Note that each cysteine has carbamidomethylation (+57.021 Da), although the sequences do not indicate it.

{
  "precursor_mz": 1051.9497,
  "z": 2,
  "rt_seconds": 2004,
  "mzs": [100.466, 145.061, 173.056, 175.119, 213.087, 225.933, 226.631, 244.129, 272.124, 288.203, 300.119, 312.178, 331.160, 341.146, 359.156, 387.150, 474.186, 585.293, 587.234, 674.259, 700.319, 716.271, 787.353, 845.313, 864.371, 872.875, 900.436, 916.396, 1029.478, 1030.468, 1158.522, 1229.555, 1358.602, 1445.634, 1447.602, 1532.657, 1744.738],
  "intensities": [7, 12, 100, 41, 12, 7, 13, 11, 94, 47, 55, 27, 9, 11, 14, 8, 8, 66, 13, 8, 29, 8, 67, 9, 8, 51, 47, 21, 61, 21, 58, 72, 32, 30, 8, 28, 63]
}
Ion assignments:
y1 +R 175.119
y2 +H 312.178
y4 +CL 585.293
y5 +D 700.319
y6 +S 787.353
y7 +L 900.436
y8 +E 1029.478
y9 +E 1158.522
y10 +A 1229.555
y11 +E 1358.602
y12 +S 1445.634
y13 +S 1532.657
y15 +PD 1744.738
y15^2 872.875
y16^2 +S 916.396
b1 +[Carbamyl]-E 173.056
b2 +V 272.124
b3 +S 359.156
y15-17^2 864.371
b3-18 341.146
a1 145.061
a2 244.129
a3 331.160
int. PD 213.087
int. SPD 300.119
int. SPDS 387.150
int. PDSSEA 587.234
Matches: {"[Carbamyl]-EVSPDSSEAEELSDCLHR": 0.90}
Modified residues: carbamylation on the N-terminus | Bonds covered: 15 of 17 | Organism: Mus musculus | Neutral mass: 2101.885 Da

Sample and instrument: Species of origin: Mus musculus. Experimental condition: strain: NIH3T3; material: cell lysate; extract: biotinylated 20(S)-hydroxycholesterol probe pulldown. Proteolytic enzyme: trypsin. Fragmentation technique: HCD.